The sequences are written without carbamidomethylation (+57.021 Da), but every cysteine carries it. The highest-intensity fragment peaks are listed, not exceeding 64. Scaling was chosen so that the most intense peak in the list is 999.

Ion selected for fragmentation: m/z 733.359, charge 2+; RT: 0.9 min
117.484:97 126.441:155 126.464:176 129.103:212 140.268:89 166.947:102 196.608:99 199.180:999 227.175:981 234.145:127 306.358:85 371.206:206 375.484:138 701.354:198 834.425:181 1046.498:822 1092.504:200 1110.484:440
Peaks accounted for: 234.145 y2; 371.206 y3; 1110.484 y9; 227.175 b2; 129.103 y1-H2O; 834.425 y7-CH4SO; 1046.498 y9-CH4SO; 1092.504 y9-H2O; 199.180 a2
First choice: LLEPDHM(ox)KDHSK
Conf.: 0.90
Modified residues: oxidation on M7 | Chemical formula: C62H100N18O21S | Intensity explained: 79% | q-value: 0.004 | From protein: Dihydroneopterin aldolase/epimerase domain-containing protein (SMACR_04808, A0A8S8ZRG6) | Protein positions: 257-268 | Protein's organism: Sordaria macrospora | Observed mass: 1464.703 Da | Residues whose order the peaks leave open: P4-D9, S11-K12

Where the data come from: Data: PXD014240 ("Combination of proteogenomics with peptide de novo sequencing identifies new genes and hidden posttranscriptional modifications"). The sample originates from Sordaria macrospora. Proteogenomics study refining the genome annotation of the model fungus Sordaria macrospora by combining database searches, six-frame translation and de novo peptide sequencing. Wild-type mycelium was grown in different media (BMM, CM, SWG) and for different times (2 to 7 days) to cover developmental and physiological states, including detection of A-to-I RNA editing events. Conditions of this sample: strain: R19027 (wild type); genotype: wild type; genome: PRJNA391581; material: mycelium; time: 7 days; medium: BMM liquid medium; method: trypsin digestion, pH 8. Proteins were subjected to digestion with trypsin.